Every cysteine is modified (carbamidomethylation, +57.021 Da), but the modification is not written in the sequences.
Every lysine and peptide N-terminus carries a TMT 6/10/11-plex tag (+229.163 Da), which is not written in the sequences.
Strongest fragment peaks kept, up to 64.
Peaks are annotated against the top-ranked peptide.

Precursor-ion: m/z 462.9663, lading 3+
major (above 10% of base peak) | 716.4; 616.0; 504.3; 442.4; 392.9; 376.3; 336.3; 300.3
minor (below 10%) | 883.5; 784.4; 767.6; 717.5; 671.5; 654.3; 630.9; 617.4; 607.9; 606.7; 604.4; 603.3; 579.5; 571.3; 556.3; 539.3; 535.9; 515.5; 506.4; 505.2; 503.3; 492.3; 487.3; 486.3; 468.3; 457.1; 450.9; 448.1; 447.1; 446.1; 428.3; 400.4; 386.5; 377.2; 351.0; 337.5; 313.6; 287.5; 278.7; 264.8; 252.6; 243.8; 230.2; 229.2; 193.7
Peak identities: b4^2+ 336.3; y1 376.3; y1 M+1 377.2; b5^2+ 392.9; b6^2+ 442.4; p-18^3+ 457.1; y2-18 486.3; y2-17 487.3; y2 504.3; y2 M+1 505.2; b7^2+ 506.4; y3 603.3; y3 M+1 604.4; b4 671.5; y4 716.4; y4 M+1 717.5; b5 784.4; b6 883.5
Candidate peptides:
* RVADLVQK | confident
Modified residues: only the fixed ones
Chemical formula: C56[13C]8H113N15[15N]2O16
Theoretical neutral mass: 1385.8760 Da
Intensity explained: 64%
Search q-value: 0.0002
Stretches of unproven order: R1-D4

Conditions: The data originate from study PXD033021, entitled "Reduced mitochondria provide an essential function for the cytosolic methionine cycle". Sample from Paratrimastix pyriformis. Recorded for this sample: material: cells; tmt channels: differential centrifugation subcellular fractions (LOPIT). Enzyme: trypsin. Peptides were fragmented with CID and the spectra were recorded on Orbitrap Fusion. Fragments were measured at unit resolution, so match them within 0.5 m/z.